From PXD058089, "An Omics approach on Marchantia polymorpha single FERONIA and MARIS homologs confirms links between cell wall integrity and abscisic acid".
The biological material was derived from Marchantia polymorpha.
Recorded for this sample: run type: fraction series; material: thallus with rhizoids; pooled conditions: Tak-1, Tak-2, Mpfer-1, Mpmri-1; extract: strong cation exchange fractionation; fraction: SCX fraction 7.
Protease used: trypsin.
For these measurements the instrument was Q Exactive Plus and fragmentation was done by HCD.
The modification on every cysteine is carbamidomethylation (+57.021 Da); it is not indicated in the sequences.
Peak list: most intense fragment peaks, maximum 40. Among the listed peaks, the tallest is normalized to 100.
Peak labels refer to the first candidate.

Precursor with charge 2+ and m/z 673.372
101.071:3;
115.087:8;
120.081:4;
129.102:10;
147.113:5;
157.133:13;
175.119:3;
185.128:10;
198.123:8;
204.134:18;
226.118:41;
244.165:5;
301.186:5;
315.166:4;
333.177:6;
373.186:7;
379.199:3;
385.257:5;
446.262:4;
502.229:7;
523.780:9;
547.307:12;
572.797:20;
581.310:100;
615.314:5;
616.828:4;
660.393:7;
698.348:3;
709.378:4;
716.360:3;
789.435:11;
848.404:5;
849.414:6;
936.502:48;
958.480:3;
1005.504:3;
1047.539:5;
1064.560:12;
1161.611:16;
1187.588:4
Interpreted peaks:
* 147.113 = y1
* 204.134 = y2
* 333.177 = y3
* 446.262 = y4
* 547.307 = y5
* 660.393 = y6
* 789.435 = y7
* 936.502 = y8
* 1064.560 = y9
* 1161.611 = y10
* 581.310 = y10^2
* 616.828 = y11^2
* 185.128 = b2
* 129.102 = y1-H2O
* 315.166 = y3-H2O
* 1047.539 = y9-NH3
* 523.780 = y9-H2O^2
* 572.797 = y10-NH3^2
* 157.133 = a2
* 198.123 = internal-PQ-CO
* 226.118 = internal-PQ
* 373.186 = internal-PQF
* 502.229 = internal-PQFE
* 615.314 = internal-PQFEI
* 716.360 = internal-PQFEIT
* 101.071 = imm. Q
* 120.081 = imm. F
Likeliest peptide: IAPQFEITLEGK
Match confidence: 0.99
Calculated monoisotopic mass: 1344.7289 Da
Share of listed intensity explained: 88%
Bonds covered: 11 of 11